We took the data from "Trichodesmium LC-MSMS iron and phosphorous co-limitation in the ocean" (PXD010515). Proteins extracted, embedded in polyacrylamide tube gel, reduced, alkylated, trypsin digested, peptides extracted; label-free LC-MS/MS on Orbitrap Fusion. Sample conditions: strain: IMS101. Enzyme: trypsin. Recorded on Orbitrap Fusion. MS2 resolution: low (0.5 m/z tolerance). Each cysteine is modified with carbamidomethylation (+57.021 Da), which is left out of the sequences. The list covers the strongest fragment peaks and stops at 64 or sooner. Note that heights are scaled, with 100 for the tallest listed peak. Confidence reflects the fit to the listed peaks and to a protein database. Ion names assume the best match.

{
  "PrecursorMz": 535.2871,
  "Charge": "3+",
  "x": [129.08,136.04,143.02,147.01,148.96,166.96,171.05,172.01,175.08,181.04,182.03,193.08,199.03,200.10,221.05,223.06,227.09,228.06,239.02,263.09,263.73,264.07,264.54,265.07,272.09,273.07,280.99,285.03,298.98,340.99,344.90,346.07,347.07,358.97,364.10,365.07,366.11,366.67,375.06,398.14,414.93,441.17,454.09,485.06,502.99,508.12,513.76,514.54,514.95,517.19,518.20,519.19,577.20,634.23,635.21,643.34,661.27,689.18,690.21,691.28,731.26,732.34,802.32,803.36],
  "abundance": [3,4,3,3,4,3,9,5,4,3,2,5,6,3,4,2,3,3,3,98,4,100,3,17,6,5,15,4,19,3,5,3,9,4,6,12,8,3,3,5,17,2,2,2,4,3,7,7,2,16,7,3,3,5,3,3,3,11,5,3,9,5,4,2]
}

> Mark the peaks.
147.01 is y1 +K; 634.23 is y6; 731.26 is y7 +P; 285.03 is b2 +FH; 398.14 is b3 +I; 280.99 is b4(2+) +Y; 689.18 is b6 +GA; 136.04 is imm(Y); 690.21 is b6 iso1; 732.34 is y7 iso1

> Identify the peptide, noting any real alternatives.
FHIYGAIAPDGTTIK
Confidence: secure
Next best: none found

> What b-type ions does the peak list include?
b2, b3, b4 and b6.

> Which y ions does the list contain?
y1, y6 and y7.

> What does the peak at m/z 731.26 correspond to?
The peak at m/z 731.26 is the ion y7, which here means the last 7 residues (PDGTTIK), charge 1+.

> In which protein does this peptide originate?
Beta-lactamase-like (Tery_4637, Q10VW5), residues 115 to 129.